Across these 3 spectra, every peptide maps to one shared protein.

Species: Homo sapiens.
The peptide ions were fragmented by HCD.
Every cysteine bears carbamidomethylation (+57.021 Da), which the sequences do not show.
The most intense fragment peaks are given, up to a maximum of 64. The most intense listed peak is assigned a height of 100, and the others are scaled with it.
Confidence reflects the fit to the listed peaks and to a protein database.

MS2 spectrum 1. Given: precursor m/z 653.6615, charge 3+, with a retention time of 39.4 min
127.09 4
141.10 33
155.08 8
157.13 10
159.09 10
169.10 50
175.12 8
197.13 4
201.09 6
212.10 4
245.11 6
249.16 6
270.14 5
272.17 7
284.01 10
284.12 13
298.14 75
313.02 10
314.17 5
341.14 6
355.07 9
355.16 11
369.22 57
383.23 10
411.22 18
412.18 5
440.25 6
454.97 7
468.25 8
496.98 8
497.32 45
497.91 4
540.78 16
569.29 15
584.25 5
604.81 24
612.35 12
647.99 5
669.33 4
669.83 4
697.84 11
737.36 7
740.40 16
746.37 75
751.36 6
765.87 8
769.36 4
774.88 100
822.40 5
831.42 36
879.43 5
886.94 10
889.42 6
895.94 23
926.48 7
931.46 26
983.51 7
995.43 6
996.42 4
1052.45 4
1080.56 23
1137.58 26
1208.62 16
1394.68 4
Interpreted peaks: 774.88 y15++ | 746.37 y14++ | 298.14 b3 | 369.22 y3 | 169.10 b2 | 497.32 y4 | 831.42 y16++ | 141.10 a2 | 931.46 y18++ | 1137.58 y10 | 604.81 y11++ | 895.94 y17++ | 1080.56 y9 | 411.22 b4 | 540.78 y9++ | 1208.62 y11 | 740.40 y6 | 569.29 y10++ | 284.12 int PGE | 612.35 y5 | 355.16 int PGEA | 697.84 y13++ | 383.23 a4 | 886.94 y17-H2O++ | 159.09 imm(W) | 175.12 y1 | 468.25 b5 | 765.87 y15-H2O++ | 155.08 int GP | 983.51 y8 | 926.48 y7 | 272.17 y2 | 737.36 y14-H2O++ | 751.36 b8 | 341.14 int GPGE | 440.25 a5 | 249.16 y4++ | 201.09 int AE | 822.40 b9 | 412.18 int PGEAG | 270.14 a3 | 584.25 int PGWQD | 647.99 precursor-NH3+++ | 314.17 int AEL | 212.10 int GPG | 127.09 int GP-CO | 669.83 y12++ 13C | 669.33 y12++ | 1394.68 y13
Proposed sequence: PAELGPGEAGPGWQDKPPR (0.99)

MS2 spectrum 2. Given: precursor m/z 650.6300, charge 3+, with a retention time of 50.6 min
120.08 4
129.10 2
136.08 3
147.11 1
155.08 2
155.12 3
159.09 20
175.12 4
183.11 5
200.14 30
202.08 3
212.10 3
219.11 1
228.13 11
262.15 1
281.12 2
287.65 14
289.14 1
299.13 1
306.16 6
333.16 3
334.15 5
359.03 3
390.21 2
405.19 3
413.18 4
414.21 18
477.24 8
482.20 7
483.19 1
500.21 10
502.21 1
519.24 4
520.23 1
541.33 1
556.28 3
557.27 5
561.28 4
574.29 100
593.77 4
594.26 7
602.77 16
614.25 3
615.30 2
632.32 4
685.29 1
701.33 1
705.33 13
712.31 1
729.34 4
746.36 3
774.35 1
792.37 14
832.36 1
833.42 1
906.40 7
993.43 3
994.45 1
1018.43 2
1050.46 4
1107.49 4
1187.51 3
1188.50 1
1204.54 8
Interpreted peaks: 574.29 y5 | 200.14 a2 | 159.09 imm(W) | 414.21 b3 | 602.77 y12++ | 792.37 y7 | 287.65 y5++ | 705.33 y6 | 228.13 b2 | 500.21 int PGGSNS | 1204.54 y12 | 477.24 y4 | 906.40 y8 | 594.26 y12-NH3++ | 306.16 int WF-CO | 334.15 int WF | 557.27 y5-NH3 | 1050.46 y10 | 1107.49 y11 | 729.34 b6-NH3 | 561.28 b4 | 175.12 y1 | 120.08 imm(F) | 632.32 b5 | 519.24 int WFAN | 593.77 y12-H2O++ | 413.18 int PGGSN | 333.16 int FAN | 556.28 y5-H2O | 212.10 int NP | 1187.51 y12-NH3 | 405.19 int WFA | 746.36 b6 | 202.08 int SN | 390.21 y3 | 155.08 int PG | 615.30 b5-NH3 | 262.15 y2 | 299.13 int PGGS | 219.11 int FA | 774.35 y7-H2O
Proposed sequence: NLWFANPGGSNSMPSQSR (0.90)

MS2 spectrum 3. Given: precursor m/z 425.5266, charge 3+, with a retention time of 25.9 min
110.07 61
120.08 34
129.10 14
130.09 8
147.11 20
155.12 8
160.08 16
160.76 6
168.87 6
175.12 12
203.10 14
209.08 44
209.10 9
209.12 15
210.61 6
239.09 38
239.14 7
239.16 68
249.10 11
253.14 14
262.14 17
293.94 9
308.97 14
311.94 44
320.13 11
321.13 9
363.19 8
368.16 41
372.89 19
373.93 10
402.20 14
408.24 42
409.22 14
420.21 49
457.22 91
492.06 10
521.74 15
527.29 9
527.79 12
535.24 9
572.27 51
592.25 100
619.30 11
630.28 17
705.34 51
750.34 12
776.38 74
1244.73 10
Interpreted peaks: 592.25 y6 | 457.22 y9++ | 776.38 y8 | 110.07 imm(H) | 572.27 y11++ | 705.34 y7 | 420.21 y4 | 368.16 int TEH | 147.11 y1 | 262.14 y2 | 521.74 y10++ | 402.20 y4-H2O | 129.10 y1-H2O | 535.24 y5 | 363.19 y3 | 130.09 y1-NH3 | 210.61 y4++
Proposed sequence: MTEHALGDGTDK (0.99)

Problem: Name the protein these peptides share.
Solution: Protein Smaug homolog 2 (SAMD4B, Q5PRF9).

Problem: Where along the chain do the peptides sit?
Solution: PAELGPGEAGPGWQDKPPR (178-196), NLWFANPGGSNSMPSQSR (617-634), MTEHALGDGTDK (679-690).

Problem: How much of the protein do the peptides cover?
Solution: Coverage by residue: 49 of 694 (7%).